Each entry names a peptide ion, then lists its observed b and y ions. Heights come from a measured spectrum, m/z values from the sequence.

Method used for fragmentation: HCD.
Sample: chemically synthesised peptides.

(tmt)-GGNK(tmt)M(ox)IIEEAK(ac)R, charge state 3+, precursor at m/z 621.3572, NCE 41
175.119 100 y1
287.192 9 b1
344.213 9 b2
345.224 8 y2
408.261 30 b4^2
416.262 55 y3
458.256 19 b3
481.778 14 b5^2
538.320 11 b6^2
545.304 41 y4
594.862 10 b7^2
659.384 12 b8^2
674.347 24 y5
723.905 7 b9^2
787.431 29 y6
788.440 13 y11^2
844.476 5 b11^2
900.515 20 y7

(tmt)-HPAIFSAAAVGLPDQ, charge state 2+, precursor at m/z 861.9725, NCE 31
147.076 13 y1
262.103 16 y2
359.156 100 y3
367.229 13 b1
472.240 5 y4
477.274 21 b7^2
512.792 68 b8^2
529.262 2 y5
535.319 4 b3
548.311 43 b9^2
597.845 7 b10^2
626.356 13 b11^2
628.330 2 y6
648.403 9 b4
795.471 6 b5
882.503 3 b6
953.541 6 b7
1024.578 11 b8
1095.615 15 b9
1194.683 13 b10
1251.705 18 b11
1364.789 16 b12

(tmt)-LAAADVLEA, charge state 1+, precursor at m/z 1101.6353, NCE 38
343.254 33 b1
414.291 40 b2
485.328 31 b3
556.366 13 b4
671.393 100 b5
770.461 18 b6
883.545 6 b7
1012.588 3 b8